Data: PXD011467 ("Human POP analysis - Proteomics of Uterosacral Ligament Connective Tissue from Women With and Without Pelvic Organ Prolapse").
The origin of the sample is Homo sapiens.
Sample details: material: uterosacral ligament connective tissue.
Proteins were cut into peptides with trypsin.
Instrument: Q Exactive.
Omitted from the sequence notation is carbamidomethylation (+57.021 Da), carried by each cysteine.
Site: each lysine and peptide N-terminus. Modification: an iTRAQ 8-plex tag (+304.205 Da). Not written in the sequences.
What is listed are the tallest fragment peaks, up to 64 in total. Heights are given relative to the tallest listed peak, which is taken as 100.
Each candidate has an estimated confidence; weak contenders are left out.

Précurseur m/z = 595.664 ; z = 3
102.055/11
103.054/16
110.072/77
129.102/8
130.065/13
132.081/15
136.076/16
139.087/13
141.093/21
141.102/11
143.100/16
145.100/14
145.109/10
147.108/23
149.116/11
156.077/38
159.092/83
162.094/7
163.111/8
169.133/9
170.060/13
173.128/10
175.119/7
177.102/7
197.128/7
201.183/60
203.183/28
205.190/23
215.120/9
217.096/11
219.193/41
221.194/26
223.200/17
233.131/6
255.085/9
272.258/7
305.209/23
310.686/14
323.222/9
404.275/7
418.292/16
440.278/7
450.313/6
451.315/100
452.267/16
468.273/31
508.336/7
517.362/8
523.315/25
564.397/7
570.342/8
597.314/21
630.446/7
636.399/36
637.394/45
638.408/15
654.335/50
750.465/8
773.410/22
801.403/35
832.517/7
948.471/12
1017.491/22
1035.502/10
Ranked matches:
1. YEGFFSLWK: 0.99
Molecular formula: C74[13C]14H125N17[15N]2O20; Calculated mass: 1783.9759 Da; Bond coverage: 8 of 8; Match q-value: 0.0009; Species: Homo sapiens; Stretches of unproven order: none
Interpreted peaks: {"451.315": "y1", "637.394": "y2", "468.273": "b1", "597.314": "b2", "654.335": "b3", "801.403": "b4", "948.471": "b5", "1035.502": "b6", "310.686": "y2-NH3++", "1017.491": "b6-H2O", "440.278": "a1", "773.410": "a4", "102.055": "Imm-E", "136.076": "Imm-Y", "159.092": "Imm-W", "305.209": "intact tag"}